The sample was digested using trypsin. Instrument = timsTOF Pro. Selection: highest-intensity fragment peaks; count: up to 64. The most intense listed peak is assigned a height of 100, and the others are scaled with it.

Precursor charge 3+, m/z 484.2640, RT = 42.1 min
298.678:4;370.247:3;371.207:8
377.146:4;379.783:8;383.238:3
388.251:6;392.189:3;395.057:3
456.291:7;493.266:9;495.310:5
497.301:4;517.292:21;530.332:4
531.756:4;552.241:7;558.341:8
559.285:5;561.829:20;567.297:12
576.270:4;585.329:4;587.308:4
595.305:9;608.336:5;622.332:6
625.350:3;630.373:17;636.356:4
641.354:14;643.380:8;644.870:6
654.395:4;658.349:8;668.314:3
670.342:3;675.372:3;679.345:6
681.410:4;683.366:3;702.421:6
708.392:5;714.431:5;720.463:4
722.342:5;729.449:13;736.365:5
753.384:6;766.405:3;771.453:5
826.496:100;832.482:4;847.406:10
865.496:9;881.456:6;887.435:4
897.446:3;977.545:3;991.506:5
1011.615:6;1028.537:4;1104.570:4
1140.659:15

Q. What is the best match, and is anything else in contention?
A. YFEGKPVIEQIK
Estimated confidence: 0.99

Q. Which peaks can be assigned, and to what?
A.
- y_3, 388.251
- y_9-H2O++, 497.301
- y_4, 517.292
- y_10-H2O++, 561.829
- y_5, 630.373
- b_6, 722.342
- y_6, 729.449
- y_7, 826.496
- y_9, 1011.615
- y_10, 1140.659

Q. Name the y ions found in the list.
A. y3, y4, y5, y6, y7, y9 and y10.